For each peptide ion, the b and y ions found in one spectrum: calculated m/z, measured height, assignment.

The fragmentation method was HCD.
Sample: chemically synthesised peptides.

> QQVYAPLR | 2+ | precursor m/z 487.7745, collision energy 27
175.1190	15	y1
257.1244	18	b2
288.2030	3	y2
310.1818	8	y5^2
356.1928	8	b3
359.7159	8	y6^2
385.2558	67	y3
423.7452	1	y7^2
456.2929	68	y4
519.2562	2	b4
619.3562	100	y5
718.4246	56	y6
846.4832	3	y7

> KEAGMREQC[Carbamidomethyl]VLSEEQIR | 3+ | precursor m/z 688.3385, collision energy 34
175.1190	47	y1
258.1448	6	b2
288.2030	25	y2
329.1819	4	b3
416.2616	15	y3
465.7267	4	b8^2
517.2439	2	b5
545.3042	16	y4
545.7421	13	b9^2
595.2762	9	b10^2
651.8183	4	b11^2
674.3468	13	y5
761.3788	52	y6
773.8857	3	y12^2
839.4060	5	y13^2
867.9167	25	y14^2
874.4629	39	y7
903.4353	100	y15^2
930.4462	3	b8
967.9566	81	y16^2
973.5313	10	y8
1090.4768	2	b9
1133.5619	5	y9
1261.6205	5	y10
1390.6631	2	y11

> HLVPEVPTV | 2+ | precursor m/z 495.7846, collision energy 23
110.0706	1	immonium H
118.0863	3	y1
219.1339	4	y2
251.1503	8	b2
288.6606	1	b5^2
316.1867	69	y3
338.1949	2	b6^2
350.2187	23	b3
386.7213	4	b7^2
415.2551	1	y4
437.2451	4	b8^2
576.3140	16	b5
641.3505	1	y6
675.3824	100	b6
740.4189	1	y7
772.4352	1	b7
873.4828	5	b8

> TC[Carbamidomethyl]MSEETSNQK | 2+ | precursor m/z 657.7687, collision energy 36
147.1128	32	y1
262.0856	100	b2
275.1714	13	y2
389.2143	12	y3
476.2463	27	y4
577.2940	31	y5
706.3366	9	y6
835.3792	11	y7
922.4113	66	y8
1053.4517	50	y9

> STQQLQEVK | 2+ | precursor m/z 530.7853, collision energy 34
147.1128	100	y1
189.0870	28	b2
246.1812	42	y2
317.1456	4	b3
375.2238	21	y3
445.2041	7	b4
487.2693	9	y8^2
503.2824	56	y4
558.2882	5	b5
616.3665	46	y5
744.4250	47	y6
872.4836	32	y7

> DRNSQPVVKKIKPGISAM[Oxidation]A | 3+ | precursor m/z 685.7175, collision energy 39
237.0903	24	y2
272.1353	5	b2
301.1381	17	b5^2
308.1275	4	y3
349.6645	19	b6^2
386.1783	5	b3
395.1595	3	y4
399.1987	3	b7^2
473.2103	10	b4
576.8278	11	b10^2
601.2689	100	b5
633.3699	12	b11^2
662.3178	16	y7
697.4174	3	b12^2
790.4128	4	y8
797.3900	29	b7
830.9965	3	b15^2
896.4584	31	b8
1024.5535	15	b9
1031.5918	4	y10
1152.6484	5	b10

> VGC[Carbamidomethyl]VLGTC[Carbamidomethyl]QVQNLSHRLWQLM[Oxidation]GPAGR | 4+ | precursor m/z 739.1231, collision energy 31
157.0972	13	b2
175.1190	4	y1
232.1404	1	y2
317.1278	100	b3
400.2303	2	y4
416.1962	13	b4
457.2518	8	y5
529.2803	8	b5
586.3018	2	b6
604.2872	5	y6
627.3284	1	y16^3
650.8508	6	y11^2
660.3513	2	y17^3
703.0375	2	y18^3
717.3712	5	y7
719.3802	9	y12^2
756.3810	14	y19^3
762.8962	25	y13^2
784.0684	2	b20^3
790.0635	14	y20^3
809.0707	76	y21^3
819.4383	11	y14^2
827.3954	1	b15^2
845.4298	7	y8
846.7654	63	y22^3
876.4598	19	y15^2
879.7882	13	y23^3
884.4383	2	b23^3
933.1318	2	y24^3
940.4890	32	y16^2
952.1389	7	y25^3
990.0233	16	y17^2
1031.5092	2	y9
1054.0525	8	y18^2
1134.0679	8	y19^2
1184.5917	2	y20^2
1213.1024	12	y21^2
1269.6444	6	y22^2

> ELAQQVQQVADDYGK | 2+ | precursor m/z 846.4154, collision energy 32
147.1128	10	y1
204.1343	50	y2
243.1339	49	b2
314.1711	15	b3
367.1976	59	y3
384.1821	3	y7^2
442.2296	16	b4
482.2245	41	y4
570.2882	18	b5
597.2515	49	y5
625.8042	2	y11^2
668.2886	100	y6
669.3566	8	b6
689.8335	2	y12^2
767.3570	58	y7
797.4152	4	b7
895.4156	38	y8
925.4738	5	b8
1023.4742	63	y9
1122.5426	79	y10
1250.6012	41	y11
1378.6598	8	y12
1449.6969	12	y13

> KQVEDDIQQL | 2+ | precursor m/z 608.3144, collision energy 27
132.1019	10	y1
257.1608	4	b2
260.1605	37	y2
356.2292	13	b3
358.1665	5	b6^2
388.2191	6	y3
414.7085	11	b7^2
478.7378	12	b8^2
485.2718	11	b4
542.7671	10	b9^2
600.2988	12	b5
715.3257	87	b6
828.4098	100	b7
956.4683	78	b8
1084.5270	12	b9

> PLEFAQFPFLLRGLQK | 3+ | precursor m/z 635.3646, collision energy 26
147.1128	5	y1
211.1441	40	b2
275.1714	2	y2
340.1867	28	b3
445.2769	2	y4
487.2551	7	b4
536.3373	16	y9^2
558.2922	5	b5
601.3780	2	y5
609.8715	13	y10^2
673.9008	15	y11^2
686.3508	8	b6
709.4194	29	y12^2
714.4621	3	y6
730.4084	1	b12^2
758.9192	1	b13^2
782.9536	48	y13^2
815.4612	2	b14^2
827.5461	2	y7
833.4192	4	b7
847.4749	100	y14^2
879.4905	3	b15^2
904.0169	27	y15^2
974.6146	2	y8
1071.6674	9	y9
1218.7357	2	y10

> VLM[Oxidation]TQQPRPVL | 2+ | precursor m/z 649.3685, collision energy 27
213.1598	22	b2
328.2231	15	y3
360.1952	22	b3
461.2428	5	b4
484.3242	7	y4
485.7606	4	b8^2
534.2869	25	b9^2
543.2922	23	y9^2
581.3770	100	y5
583.8212	5	b10^2
589.3014	8	b5
599.8343	12	y10^2
709.4355	42	y6
717.3600	15	b6
837.4941	27	y7
938.5418	62	y8
970.5139	11	b8
1067.5667	6	b9
1085.5771	41	y9
1198.6613	2	y10

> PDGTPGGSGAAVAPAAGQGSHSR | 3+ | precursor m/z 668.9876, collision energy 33
175.1190	3	y1
200.1086	1	y3^2
213.0870	10	b2
243.6246	1	y4^2
262.1510	5	y2
270.1085	11	b3
272.1353	1	y5^2
336.1646	1	y6^2
364.6754	4	y7^2
371.1561	25	b4
400.1939	10	y8^2
435.7125	6	y9^2
468.2089	2	b5
484.2389	99	y10^2
486.2419	4	y4
519.7574	22	y11^2
525.2303	1	b6
543.2634	17	y5
569.2916	5	y12^2
582.2518	1	b7
604.8102	1	y13^2
668.8395	1	y15^2
671.3220	7	y6
726.3053	6	b9
728.3434	32	y7
740.8662	1	y17^2
797.3424	13	b10
799.3806	27	y8
817.9033	22	y19^2
868.3795	34	b11
870.4177	20	y9
896.9379	1	y21^2
954.4514	1	y22^2
967.4704	100	y10
1038.4851	31	b13
1038.5076	31	y11
1137.5759	5	y12
1206.5750	1	b15
1208.6130	3	y13
1279.6501	1	y14
1336.6716	1	y15